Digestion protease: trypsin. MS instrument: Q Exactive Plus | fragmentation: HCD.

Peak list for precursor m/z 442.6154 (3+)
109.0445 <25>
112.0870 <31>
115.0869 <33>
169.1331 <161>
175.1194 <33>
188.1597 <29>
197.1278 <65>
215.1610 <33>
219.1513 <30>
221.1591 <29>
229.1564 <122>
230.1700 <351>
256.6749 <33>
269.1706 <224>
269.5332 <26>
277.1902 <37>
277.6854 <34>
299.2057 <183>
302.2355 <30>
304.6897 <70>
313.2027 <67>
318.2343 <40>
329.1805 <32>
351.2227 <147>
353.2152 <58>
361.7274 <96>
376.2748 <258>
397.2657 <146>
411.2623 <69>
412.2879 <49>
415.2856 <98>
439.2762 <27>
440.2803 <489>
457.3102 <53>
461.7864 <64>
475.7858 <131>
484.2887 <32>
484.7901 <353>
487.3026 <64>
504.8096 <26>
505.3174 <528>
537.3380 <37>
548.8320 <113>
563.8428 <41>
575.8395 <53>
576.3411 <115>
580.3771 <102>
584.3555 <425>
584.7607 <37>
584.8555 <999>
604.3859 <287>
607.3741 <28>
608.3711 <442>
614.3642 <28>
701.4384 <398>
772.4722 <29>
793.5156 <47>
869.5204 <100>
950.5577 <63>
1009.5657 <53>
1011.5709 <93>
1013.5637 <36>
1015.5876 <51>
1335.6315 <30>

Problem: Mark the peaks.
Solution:
505.3174: y2
440.2803: b2-NH3
608.3711: b4-NH3
701.4384: y4
230.1700: cleaved tag
604.3859: y3
376.2748: y1
269.1706: b3-NH3²⁺
169.1331: int. PV-CO
351.2227: y4²⁺
475.7858: b7²⁺
229.1564: b2²⁺
869.5204: y6
361.7274: b5²⁺
304.6897: b4-NH3²⁺
411.2623: b6²⁺
313.2027: b4²⁺
197.1278: int. PV
487.3026: y2-H2O
950.5577: b7
353.2152: b5-NH3²⁺
457.3102: b2
537.3380: b3-NH3
277.6854: b3²⁺
112.0870: R-NH3 immonium
772.4722: y5
504.8096: y7-NH3²⁺

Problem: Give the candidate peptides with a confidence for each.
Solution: [TMT6plex]-ARPAPVEK[TMT6plex]
P(correct): 99%

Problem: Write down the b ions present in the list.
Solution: b2, b3, b4, b5, b6 and b7.